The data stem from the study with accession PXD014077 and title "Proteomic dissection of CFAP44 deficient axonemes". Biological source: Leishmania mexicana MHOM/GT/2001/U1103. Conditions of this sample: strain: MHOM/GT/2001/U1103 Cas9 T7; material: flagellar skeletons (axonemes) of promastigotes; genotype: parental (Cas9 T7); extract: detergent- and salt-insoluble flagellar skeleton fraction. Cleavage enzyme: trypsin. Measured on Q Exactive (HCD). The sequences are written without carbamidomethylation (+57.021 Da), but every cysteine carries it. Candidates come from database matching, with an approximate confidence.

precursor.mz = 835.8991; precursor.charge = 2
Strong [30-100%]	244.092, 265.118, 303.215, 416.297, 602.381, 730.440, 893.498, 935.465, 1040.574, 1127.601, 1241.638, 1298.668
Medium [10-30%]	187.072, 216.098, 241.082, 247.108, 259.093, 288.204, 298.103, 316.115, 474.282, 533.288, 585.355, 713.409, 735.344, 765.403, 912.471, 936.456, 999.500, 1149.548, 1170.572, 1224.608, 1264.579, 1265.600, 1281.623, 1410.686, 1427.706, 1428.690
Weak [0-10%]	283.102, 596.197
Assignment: GGEEGNSFYQWLRK
ID confidence: confident
Mods: none | Formula: C75H107N21O23 | Calculated mass: 1669.7849 Da | Error: -0.7 ppm | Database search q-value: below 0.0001 | Protein's organism: Leishmania mexicana | Order not fixed by the main ion series: G1-E3, R13-K14
Fragment ions: internal GE (187.07); a_3 (216.10); internal EE-H2O (241.08); b_3 (244.09); internal EE (259.09); internal GEE-H2O (298.10); y_2 (303.22); internal GEE (316.12); y_3 (416.30); y_4-NH3 (585.36); y_4 (602.38); y_5-NH3 (713.41); y_5 (730.44); y_6 (893.50); y_7 (1040.57); y_8 (1127.60); y_9-NH3 (1224.61); y_9 (1241.64); y_10-NH3 (1281.62); y_10 (1298.67); y_11-NH3 (1410.69); y_11 (1427.71)